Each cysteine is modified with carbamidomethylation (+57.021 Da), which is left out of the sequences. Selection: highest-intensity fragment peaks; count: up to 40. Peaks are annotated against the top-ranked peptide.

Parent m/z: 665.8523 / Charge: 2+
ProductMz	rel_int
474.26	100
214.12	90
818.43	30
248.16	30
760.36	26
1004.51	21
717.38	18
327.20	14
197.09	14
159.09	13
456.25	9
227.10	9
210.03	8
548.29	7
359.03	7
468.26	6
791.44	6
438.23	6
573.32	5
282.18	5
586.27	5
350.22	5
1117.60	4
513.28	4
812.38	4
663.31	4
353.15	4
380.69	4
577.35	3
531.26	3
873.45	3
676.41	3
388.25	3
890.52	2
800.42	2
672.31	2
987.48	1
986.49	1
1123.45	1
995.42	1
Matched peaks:
| m/z | ion |
|---|---|
| 159.09 | Imm-W |
| 197.09 | b2-NH3+ |
| 214.12 | b2+ |
| 227.10 | int(PE) |
| 248.16 | y2+ |
| 327.20 | b3+ |
| 456.25 | y4-H2O+ |
| 474.26 | y4+ |
| 513.28 | b4+ |
| 573.32 | y5+ |
| 717.38 | y7+ |
| 800.42 | y8-H2O+ |
| 818.43 | y8+ |
| 986.49 | y9-H2O+ |
| 987.48 | y9-NH3+ |
| 1004.51 | y9+ |
| 1117.60 | y10+ |
Call: VNIWTGSVPETK
Conf.: 99%
Modified residues: none
Calculated mass: 1329.6929 Da
Mass error: -2.1 ppm
Precursor neutral mass: 1329.690 Da

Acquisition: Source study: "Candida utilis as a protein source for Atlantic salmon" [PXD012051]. This sample is of Salmo salar origin. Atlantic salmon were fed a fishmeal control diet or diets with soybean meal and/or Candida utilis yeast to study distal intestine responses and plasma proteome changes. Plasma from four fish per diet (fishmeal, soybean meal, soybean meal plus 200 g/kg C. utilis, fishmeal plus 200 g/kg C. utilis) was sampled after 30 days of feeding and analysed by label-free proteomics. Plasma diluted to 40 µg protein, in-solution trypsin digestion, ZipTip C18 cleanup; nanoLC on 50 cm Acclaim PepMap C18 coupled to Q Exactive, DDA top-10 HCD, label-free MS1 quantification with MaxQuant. Proteolytic enzyme: trypsin. Instrument of acquisition: Q Exactive.